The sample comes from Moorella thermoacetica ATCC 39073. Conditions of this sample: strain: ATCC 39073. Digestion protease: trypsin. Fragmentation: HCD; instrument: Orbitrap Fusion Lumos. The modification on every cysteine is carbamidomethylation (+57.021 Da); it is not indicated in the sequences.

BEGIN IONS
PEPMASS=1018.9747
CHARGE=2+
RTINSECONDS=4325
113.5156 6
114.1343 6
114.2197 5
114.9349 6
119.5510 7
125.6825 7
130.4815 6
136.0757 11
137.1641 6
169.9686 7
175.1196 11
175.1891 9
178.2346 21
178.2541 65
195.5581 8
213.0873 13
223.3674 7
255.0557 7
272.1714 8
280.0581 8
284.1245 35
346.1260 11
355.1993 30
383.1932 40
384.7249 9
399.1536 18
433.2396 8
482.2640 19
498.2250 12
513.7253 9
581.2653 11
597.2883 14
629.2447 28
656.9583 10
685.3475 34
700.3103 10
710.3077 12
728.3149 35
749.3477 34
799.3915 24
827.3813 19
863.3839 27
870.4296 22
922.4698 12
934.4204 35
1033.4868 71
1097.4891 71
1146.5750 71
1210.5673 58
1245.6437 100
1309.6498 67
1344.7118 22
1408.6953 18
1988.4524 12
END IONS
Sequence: TEDPDAVVIYANPAQMM[Oxidation]R
Estimated confidence: about even, 50%
Other contenders: TEDPDAVVIYANPAQM[Oxidation]MR [about even, 50%]
The peaks do not settle the modification site.
Labelled peaks for the first candidate: 136.0757 Imm-Y | 175.1196 y1 | 213.0873 b2-H2O | 284.1245 PDA internal | 346.1260 b3 | 383.1932 PDAV internal | 399.1536 DPDA internal | 482.2640 PDAVV internal | 629.2447 b6 | 685.3475 y6-CH4SO | 710.3077 b7-H2O | 728.3149 b7 | 749.3477 y6 | 799.3915 a8 | 827.3813 b8 | 863.3839 y7 | 870.4296 y8-CH4SO | 922.4698 b9-H2O | 934.4204 y8 | 1033.4868 y9-CH4SO | 1097.4891 y9 | 1146.5750 y10-CH4SO | 1210.5673 y10 | 1245.6437 y11-CH4SO | 1309.6498 y11 | 1344.7118 y12-CH4SO | 1408.6953 y12